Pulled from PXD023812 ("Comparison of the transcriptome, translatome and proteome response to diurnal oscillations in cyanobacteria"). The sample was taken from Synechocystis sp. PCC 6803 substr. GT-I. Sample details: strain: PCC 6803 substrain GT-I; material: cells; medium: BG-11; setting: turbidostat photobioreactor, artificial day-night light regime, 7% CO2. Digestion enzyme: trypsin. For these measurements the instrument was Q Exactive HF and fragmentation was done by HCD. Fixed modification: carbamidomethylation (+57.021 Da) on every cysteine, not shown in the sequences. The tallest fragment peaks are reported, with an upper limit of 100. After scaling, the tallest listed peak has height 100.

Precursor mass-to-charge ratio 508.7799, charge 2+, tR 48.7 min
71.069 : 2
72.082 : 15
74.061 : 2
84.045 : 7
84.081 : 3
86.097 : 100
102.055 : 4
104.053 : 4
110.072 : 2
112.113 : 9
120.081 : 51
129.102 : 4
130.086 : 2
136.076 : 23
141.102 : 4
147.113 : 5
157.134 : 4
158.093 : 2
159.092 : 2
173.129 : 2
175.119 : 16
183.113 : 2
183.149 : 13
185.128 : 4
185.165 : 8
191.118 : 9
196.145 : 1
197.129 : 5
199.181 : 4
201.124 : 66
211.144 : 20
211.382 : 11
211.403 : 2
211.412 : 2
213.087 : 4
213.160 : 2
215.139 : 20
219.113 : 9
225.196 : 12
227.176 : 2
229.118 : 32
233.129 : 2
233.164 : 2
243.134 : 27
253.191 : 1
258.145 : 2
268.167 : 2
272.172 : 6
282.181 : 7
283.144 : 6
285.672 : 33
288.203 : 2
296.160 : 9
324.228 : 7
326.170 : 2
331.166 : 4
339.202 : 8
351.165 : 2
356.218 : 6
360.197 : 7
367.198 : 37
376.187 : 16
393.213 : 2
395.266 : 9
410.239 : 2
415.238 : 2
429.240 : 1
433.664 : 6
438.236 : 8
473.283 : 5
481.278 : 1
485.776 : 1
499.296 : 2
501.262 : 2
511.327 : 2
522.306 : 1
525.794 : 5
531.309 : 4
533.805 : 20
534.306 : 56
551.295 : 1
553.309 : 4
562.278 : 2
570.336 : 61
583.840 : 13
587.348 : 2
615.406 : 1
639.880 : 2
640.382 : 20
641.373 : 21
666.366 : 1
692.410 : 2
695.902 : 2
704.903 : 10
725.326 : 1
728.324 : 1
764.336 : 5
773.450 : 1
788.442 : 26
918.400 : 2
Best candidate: DIFAPLANR
Match probability: 99%
Modified residues: none
Calculated mass: 1015.5451 Da
Precursor error: +0.2 ppm
Bond coverage: 6 of 8
Measured neutral mass: 1015.545 Da
What each peak is: 175.119 y1 | 360.197 y3 | 473.283 y4 | 570.336 y5 | 285.672 y5^2 | 641.373 y6 | 788.442 y7 | 229.118 b2 | 376.187 b3 | 158.093 y1-17 | 553.309 y5-17 | 201.124 a2 | 157.134 internal LA-28 | 183.149 internal PL-28 | 185.128 internal LA | 191.118 internal FA-28 | 211.144 internal PL | 219.113 internal FA | 282.181 internal APL | 86.097 Imm-L/I | 120.081 Imm-F